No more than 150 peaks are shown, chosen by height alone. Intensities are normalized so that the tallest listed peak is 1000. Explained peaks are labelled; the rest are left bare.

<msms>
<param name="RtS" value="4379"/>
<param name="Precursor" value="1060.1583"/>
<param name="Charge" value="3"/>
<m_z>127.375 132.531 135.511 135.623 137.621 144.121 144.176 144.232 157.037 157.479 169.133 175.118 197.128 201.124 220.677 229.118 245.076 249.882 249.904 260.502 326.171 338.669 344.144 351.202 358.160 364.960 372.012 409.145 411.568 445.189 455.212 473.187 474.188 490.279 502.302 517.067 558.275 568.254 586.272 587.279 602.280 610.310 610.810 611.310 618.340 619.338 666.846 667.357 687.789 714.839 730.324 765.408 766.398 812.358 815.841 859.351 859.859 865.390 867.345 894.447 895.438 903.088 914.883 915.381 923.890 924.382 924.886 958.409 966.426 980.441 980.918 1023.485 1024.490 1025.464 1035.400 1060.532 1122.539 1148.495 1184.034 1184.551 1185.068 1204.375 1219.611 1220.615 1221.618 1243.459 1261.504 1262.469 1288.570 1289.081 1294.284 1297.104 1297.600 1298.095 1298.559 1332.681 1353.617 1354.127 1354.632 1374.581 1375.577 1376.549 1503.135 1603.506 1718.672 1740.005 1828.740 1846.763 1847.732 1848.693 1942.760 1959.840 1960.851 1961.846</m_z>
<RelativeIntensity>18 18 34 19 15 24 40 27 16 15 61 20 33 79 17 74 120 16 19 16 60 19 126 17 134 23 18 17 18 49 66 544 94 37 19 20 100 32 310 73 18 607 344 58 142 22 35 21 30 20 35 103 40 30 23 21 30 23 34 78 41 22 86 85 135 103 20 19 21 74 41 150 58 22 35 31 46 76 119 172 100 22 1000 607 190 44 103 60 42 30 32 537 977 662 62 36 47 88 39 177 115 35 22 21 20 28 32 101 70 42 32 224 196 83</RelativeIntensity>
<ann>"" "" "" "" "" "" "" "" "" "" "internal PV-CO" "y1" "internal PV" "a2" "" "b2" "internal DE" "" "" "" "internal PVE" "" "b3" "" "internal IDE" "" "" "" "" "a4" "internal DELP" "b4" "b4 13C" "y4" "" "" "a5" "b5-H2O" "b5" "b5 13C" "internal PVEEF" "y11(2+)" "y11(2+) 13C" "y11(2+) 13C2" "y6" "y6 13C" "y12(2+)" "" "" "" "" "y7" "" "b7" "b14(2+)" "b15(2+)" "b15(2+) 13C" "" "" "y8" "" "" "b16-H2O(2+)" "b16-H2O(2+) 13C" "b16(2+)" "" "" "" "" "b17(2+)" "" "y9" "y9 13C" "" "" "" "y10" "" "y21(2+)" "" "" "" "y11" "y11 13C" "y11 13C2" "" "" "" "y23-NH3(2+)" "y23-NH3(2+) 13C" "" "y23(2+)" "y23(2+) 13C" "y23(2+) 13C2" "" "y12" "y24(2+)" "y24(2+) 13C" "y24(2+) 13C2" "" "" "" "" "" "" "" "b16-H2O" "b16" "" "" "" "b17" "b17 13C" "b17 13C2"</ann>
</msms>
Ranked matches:
1. DIDELPEPSN[-17.0265]MKDYSEIPVEEFGAAMLR, moderate
Precursor neutral mass: 3177.453 Da

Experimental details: Organism(s): Schizosaccharomyces pombe. Sample conditions: strain: h- cwf28-TAP::KanMX4; genotype: Cwf28 C-terminally TAP-tagged; material: tandem affinity purification eluate from cells; treatment: bait: Cwf28-TAP; medium: YE + 5S, 32 °C; extract: tandem affinity purification, tryptic digest. The peptides come from proteins digested with trypsin. The instrument in this experiment was LTQ Orbitrap Elite; ions were fragmented by HCD.